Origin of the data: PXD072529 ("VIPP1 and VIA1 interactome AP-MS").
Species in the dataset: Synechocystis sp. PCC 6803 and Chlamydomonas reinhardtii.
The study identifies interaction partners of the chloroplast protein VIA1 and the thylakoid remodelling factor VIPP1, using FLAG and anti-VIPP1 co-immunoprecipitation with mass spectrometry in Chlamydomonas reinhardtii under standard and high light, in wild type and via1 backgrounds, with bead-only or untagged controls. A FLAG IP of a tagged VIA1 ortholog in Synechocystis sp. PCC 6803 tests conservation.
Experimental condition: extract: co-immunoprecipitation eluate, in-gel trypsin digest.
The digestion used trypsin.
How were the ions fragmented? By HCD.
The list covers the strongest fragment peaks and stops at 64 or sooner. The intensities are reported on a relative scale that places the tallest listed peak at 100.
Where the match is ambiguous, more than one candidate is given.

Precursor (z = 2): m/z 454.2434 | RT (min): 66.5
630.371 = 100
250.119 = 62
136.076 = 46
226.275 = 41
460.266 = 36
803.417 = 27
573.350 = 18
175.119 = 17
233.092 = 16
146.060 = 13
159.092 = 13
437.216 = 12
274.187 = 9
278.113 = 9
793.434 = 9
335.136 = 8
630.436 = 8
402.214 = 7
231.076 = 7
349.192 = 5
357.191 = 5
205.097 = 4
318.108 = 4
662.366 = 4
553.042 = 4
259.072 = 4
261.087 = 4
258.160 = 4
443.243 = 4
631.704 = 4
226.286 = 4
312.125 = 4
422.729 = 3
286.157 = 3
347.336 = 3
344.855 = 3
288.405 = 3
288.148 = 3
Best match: NYGIWVR
Conf.: 99%
Mods: none | Formula: C43H62N12O10 | Theoretical neutral mass: 906.4712 Da | Explained intensity: 66% | Backbone bonds with an ion: 6 of 6 | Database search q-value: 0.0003 | Protein match: 60S ribosomal protein L18a (CHLRE_01g047750v5, A8HN50) | Protein positions: 79-85 | Protein's organism: Chlamydomonas reinhardtii | Neutral mass: 906.472 Da
Peak identities:
* 136.08 = Imm-Y
* 159.09 = Imm-W
* 175.12 = y1
* 250.12 = a2
* 258.16 = internal-WV-CO
* 261.09 = b2-NH3
* 274.19 = y2
* 278.11 = b2
* 286.16 = internal-WV
* 318.11 = b3-NH3
* 335.14 = b3
* 357.19 = internal-GIW
* 443.24 = y3-NH3
* 460.27 = y3
* 573.35 = y4
* 630.37 = y5
* 793.43 = y6